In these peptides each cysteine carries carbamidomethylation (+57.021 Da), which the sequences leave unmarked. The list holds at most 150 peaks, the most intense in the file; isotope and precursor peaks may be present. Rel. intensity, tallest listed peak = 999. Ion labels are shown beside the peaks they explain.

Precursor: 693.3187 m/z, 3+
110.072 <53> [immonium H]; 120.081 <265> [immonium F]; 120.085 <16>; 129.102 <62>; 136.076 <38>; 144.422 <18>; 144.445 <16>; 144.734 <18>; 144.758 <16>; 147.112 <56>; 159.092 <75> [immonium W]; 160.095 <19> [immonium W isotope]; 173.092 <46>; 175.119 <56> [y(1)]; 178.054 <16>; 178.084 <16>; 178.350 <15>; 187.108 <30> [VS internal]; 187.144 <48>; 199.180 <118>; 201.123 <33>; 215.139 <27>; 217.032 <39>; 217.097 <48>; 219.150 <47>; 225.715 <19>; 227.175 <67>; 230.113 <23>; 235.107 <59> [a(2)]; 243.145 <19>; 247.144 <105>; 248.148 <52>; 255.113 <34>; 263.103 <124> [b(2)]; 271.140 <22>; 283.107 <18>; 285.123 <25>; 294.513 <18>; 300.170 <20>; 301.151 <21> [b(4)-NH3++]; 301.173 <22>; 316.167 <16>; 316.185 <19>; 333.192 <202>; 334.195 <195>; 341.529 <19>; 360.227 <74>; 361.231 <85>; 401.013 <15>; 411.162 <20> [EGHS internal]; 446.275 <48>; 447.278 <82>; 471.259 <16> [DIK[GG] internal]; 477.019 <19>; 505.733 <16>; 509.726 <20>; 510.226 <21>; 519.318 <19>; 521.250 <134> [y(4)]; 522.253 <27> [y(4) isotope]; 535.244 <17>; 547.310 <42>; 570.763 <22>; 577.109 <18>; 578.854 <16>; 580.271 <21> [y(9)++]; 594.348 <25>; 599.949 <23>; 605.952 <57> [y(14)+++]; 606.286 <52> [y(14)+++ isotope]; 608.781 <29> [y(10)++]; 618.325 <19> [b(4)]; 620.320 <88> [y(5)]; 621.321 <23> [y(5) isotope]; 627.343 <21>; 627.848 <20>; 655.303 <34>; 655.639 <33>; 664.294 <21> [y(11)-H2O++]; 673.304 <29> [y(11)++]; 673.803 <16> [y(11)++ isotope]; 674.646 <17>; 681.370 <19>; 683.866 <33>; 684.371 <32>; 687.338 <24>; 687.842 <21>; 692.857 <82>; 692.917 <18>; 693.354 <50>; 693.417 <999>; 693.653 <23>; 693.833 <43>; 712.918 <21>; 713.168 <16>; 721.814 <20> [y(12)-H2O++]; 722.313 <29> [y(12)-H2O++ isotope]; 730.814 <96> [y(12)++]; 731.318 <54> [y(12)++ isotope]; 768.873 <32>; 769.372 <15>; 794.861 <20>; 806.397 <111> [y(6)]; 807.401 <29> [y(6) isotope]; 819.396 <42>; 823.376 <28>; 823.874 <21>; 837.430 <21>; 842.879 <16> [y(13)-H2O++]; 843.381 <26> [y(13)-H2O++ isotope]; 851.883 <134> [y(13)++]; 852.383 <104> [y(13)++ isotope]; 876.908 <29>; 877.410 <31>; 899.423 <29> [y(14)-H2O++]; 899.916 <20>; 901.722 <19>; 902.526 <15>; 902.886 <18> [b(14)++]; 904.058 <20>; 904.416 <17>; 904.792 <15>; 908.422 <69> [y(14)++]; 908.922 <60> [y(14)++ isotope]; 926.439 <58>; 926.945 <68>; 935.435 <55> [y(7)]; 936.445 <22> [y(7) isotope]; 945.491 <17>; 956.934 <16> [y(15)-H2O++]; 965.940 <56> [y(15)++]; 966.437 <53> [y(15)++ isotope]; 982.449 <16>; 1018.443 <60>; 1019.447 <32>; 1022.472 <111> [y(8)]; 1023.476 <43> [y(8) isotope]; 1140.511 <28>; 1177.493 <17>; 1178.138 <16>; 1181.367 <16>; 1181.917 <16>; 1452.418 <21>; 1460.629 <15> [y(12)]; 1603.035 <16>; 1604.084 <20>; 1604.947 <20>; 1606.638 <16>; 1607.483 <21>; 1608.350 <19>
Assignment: FDIK[GG]DEGHSEWVSCVR
P(correct): 99%
Calculated monoisotopic mass: 2076.9323 Da | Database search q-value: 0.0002 | Protein: G protein beta subunit-like protein (A0A0F7SLI5) | Position in protein: 169-184 | Measured neutral mass: 2076.934 Da | Order not shown by the fragments: S13-C14

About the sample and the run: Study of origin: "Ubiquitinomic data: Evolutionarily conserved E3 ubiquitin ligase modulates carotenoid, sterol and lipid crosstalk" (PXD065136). The analysed material came from Phaffia rhodozyma. Sample details: strain: CBS 6938; material: cells; time: 12 h culture; extract: K-ε-GG ubiquitin remnant peptide enrichment. Enzyme used for proteolysis: trypsin. MS/MS on Q Exactive HF-X, fragmentation by HCD.